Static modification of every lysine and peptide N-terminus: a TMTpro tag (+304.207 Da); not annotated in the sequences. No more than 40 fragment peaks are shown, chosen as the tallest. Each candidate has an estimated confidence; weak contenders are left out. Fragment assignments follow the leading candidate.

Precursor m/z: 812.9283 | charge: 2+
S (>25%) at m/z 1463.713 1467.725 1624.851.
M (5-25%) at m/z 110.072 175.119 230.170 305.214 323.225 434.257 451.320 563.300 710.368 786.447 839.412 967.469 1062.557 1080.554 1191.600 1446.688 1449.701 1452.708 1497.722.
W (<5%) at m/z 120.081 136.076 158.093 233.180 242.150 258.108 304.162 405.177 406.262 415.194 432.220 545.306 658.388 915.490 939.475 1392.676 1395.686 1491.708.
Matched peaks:
175.12	y1 +R
304.16	y2 +E
432.22	y3 +Q
545.31	y4 +L
658.39	y5 +I
786.45	y6 +Q
915.49	y7 +E
1062.56	y8 +F
1191.60	y9 +E
434.26	b1 +E
563.30	b2 +E
710.37	b3 +F
839.41	b4 +E
967.47	b5 +Q
1080.55	b6 +I
158.09	y1-NH3
415.19	y3-NH3
406.26	a1
939.48	a5
1624.85	precursor
405.18	internal-FEQ
120.08	imm. F
305.21	cleaved tag
Ranked matches:
* EEFEQILQER - confident
Chemical formula: C65[13C]7H114N16[15N]2O24
Calculated mass: 1623.8429 Da
Explained intensity: 44%
Cleavages seen: 9 of 9
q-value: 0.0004
Protein match: Rab-interacting lysosomal protein (RILP, Q96NA2)
Location: 246-255
Measured neutral mass: 1623.842 Da

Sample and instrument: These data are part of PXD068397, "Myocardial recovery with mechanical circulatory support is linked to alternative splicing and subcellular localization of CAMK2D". Source species: Homo sapiens. Cleavage enzyme: trypsin. Measurements were performed with Q Exactive HF-X as the instrument. The peak lists were processed by MaxQuant, which moves fragments of known charge to their 1+ m/z.